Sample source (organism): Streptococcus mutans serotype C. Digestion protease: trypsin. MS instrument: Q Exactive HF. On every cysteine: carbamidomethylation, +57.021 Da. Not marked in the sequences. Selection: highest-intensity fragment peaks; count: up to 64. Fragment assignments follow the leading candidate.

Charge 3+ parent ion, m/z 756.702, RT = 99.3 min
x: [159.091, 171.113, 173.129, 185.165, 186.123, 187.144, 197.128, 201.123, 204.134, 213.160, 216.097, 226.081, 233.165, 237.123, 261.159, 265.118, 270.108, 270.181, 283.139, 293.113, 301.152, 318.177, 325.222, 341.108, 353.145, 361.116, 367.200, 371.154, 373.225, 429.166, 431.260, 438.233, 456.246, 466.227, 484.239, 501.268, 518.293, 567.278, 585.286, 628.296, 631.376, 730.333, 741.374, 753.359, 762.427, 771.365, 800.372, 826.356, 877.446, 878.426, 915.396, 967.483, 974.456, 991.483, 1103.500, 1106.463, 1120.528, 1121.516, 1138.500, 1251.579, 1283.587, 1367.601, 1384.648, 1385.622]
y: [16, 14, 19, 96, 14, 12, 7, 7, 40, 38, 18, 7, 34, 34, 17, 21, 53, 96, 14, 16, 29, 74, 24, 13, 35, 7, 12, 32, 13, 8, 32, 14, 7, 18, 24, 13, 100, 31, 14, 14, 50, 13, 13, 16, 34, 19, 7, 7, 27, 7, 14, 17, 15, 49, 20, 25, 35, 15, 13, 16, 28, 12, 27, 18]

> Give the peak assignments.
- y(2) +GK, 204.13
- y(3) +N, 318.18
- y(4) +I, 431.26
- y(5) +S, 518.29
- y(6) +L, 631.38
- y(8) +DM, 877.45
- y(9) +N, 991.48
- y(10) +E, 1120.53
- y(11) +Y, 1283.59
- y(12) +T, 1384.65
- b(2) +VI, 213.16
- b(3) +G, 270.18
- b(8), 771.37
- y(2)-18, 186.12
- y(3)-17, 301.15
- y(5)-17, 501.27
- y(9)-17, 974.46
- y(10)-17, 1103.50
- y(12)-17, 1367.60
- b(8)-18, 753.36
- b(10)-18, 967.48
- a(2), 185.17
- IG internal, 171.11
- LS-28 internal, 173.13
- LS internal, 201.12
- TY-28 internal, 237.12
- TY internal, 265.12
- PGD internal, 270.11
- YE internal, 293.11
- NDM internal, 361.12
- PGDT internal, 371.15
- PGDTI internal, 484.24
- PGDTIT internal, 585.29

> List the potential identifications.
VIGMPGDTITYENDMLSINGK, 0.99

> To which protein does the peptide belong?
Signal peptidase I (lepB, A0AAX1K2A8), residues 73 to 93 (not unique: other genes encoding it, 1).

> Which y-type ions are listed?
y2, y3, y4, y5, y6, y8, y9, y10, y11 and y12.

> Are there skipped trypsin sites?
Missed sites: 0.

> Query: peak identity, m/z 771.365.
m/z 771.365, ion b(8), the first 8 residues (VIGMPGDT), charge 1+.